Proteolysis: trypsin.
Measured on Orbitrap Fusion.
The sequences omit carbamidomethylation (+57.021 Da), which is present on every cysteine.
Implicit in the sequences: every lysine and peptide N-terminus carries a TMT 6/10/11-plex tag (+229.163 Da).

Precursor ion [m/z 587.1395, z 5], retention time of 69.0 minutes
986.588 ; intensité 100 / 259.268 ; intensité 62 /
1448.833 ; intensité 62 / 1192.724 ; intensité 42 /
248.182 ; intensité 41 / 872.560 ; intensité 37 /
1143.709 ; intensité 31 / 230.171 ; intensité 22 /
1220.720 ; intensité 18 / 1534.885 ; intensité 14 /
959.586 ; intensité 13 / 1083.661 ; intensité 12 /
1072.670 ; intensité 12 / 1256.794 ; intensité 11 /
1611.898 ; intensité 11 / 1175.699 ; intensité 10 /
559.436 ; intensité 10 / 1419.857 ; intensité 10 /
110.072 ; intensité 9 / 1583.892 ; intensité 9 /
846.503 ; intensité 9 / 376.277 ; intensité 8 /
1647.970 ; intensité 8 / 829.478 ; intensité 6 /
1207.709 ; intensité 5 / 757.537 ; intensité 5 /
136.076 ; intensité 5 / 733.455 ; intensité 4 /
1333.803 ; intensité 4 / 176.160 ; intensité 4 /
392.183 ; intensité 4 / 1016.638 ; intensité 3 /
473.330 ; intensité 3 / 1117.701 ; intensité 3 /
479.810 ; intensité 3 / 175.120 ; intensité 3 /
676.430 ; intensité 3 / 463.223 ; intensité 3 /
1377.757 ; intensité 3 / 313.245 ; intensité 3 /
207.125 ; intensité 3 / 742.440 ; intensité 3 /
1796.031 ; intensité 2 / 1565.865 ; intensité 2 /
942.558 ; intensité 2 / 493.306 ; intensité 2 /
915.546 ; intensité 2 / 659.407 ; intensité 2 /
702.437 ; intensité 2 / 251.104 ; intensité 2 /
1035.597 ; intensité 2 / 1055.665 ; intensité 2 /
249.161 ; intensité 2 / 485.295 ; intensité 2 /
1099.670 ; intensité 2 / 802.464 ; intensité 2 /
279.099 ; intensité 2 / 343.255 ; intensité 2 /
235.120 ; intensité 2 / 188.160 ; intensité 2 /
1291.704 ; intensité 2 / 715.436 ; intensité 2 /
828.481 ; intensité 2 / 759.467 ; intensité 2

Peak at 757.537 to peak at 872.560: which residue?
With a residue mass of 115.027, aspartate (D) matches the gap of 115.023.

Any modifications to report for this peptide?
Yes, this peptide has oxidation on M16.

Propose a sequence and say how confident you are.
LGKDNPHLDYIAILSM[Oxidation]GSKR
Probability: 99%

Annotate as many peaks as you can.
imm. H	110.072
imm. Y	136.076
y1+	175.120
int. PH-CO	207.125
whole tag	230.171
int. PH	235.120
int. DY-CO	251.104
int. DY	279.099
b1+	343.255
int. LDY	392.183
int. DYIA	463.223
b5-NH3++	485.295
y4-NH3+	659.407
y4+	676.430
b3+	757.537
y5-CH4SO+	759.467
y6-CH4SO+	846.503
b4+	872.560
y7-CH4SO+	959.586
a6+	1055.665
y8-CH4SO+	1072.670
b6+	1083.661
y9-CH4SO+	1143.709
a7+	1192.724
y9+	1207.709
b7+	1220.720
y10-CH4SO+	1256.794
b8+	1333.803
y11-CH4SO+	1419.857
b9+	1448.833
y12-CH4SO+	1534.885
a10+	1583.892
b10+	1611.898
y13-CH4SO+	1647.970
b12+	1796.031